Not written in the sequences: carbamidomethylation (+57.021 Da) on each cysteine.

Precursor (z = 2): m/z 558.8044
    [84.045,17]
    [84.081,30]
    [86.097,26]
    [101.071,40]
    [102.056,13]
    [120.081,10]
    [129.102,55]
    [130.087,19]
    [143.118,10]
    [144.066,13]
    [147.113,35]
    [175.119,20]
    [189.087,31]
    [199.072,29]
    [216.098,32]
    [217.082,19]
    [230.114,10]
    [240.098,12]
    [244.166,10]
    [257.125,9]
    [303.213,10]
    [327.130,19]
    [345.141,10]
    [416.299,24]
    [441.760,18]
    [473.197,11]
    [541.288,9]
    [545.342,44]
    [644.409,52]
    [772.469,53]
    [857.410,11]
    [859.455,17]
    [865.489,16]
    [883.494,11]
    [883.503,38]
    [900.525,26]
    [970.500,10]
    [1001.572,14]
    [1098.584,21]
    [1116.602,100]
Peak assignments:
147.113	y1+
303.213	y2+
416.299	y3+
545.342	y4+
644.409	y5+
772.469	y6+
900.525	y7+
1001.572	y8+
217.082	b2+
345.141	b3+
473.197	b4+
970.500	b8+
129.102	y1-H2O+
130.087	y1-NH3+
883.503	y7-NH3+
441.760	y7-H2O++
199.072	b2-H2O+
327.130	b3-H2O+
189.087	a2+
1116.602	p+
230.114	internal-TQ
257.125	internal-QQ
84.045	imm(E-H2O)
84.081	imm(K-NH3)
86.097	imm(L/I)
101.071	imm(Q)
102.056	imm(E)
Sequence: DTQQVELRK (almost certain, 99%)
Molecular formula: C46H81N15O17 | Theoretical neutral mass: 1115.5935 Da | Explained intensity: 80% | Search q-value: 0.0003 | Source protein: Importin subunit alpha (SRP1, Q02821) | Residues the ladder does not order: none

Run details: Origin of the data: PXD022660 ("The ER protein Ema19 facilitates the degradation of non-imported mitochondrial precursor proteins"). The study covers Chlamydomonas reinhardtii and Saccharomyces cerevisiae. Peptides were generated by digestion with trypsin. Source instrument: Q Exactive HF. Processing: isotope clusters collapsed and converted to charge 1; other peaks left as measured.